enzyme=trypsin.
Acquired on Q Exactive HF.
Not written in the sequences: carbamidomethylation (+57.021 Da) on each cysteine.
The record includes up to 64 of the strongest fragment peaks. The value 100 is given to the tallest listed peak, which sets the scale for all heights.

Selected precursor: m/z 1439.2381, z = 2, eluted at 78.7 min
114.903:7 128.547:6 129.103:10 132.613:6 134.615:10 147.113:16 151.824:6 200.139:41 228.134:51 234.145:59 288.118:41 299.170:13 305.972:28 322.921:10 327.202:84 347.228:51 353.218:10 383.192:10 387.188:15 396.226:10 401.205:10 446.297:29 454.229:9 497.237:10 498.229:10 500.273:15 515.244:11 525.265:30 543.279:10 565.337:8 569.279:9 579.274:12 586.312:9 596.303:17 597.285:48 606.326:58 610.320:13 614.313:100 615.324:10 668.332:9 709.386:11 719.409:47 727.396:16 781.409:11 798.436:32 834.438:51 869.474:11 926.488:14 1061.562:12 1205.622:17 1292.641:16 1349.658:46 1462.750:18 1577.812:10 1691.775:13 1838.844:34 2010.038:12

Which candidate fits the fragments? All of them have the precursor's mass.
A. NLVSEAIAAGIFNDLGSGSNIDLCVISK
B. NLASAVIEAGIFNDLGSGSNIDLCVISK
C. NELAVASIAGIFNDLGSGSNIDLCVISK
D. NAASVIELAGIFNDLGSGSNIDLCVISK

(A)
The number of matched b and y ions is 20 for A, 18 for B, 16 for C and 16 for D.

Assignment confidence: 99%
Identified fragments: {"y1 +K": 147.113, "y2 +S": 234.145, "y3 +I": 347.228, "y4 +V": 446.297, "y5 +C": 606.326, "y6 +L": 719.409, "y7 +D": 834.438, "y9 +NI": 1061.562, "y11 +GS": 1205.622, "y12 +S": 1292.641, "y13 +G": 1349.658, "y14 +L": 1462.750, "b2 +NL": 228.134, "b3 +V": 327.202, "b5 +SE": 543.279, "b6 +A": 614.313, "b7 +I": 727.396, "b8 +A": 798.436, "b9 +A": 869.474, "b10 +G": 926.488, "y1-H2O": 129.103, "b4-H2O": 396.226, "b5-H2O": 525.265, "b6-H2O": 596.303, "b6-NH3": 597.285, "b7-H2O": 709.386, "b8-NH3": 781.409, "a2": 200.139, "internal SEA": 288.118, "internal VSEA": 387.188, "internal SEAI": 401.205}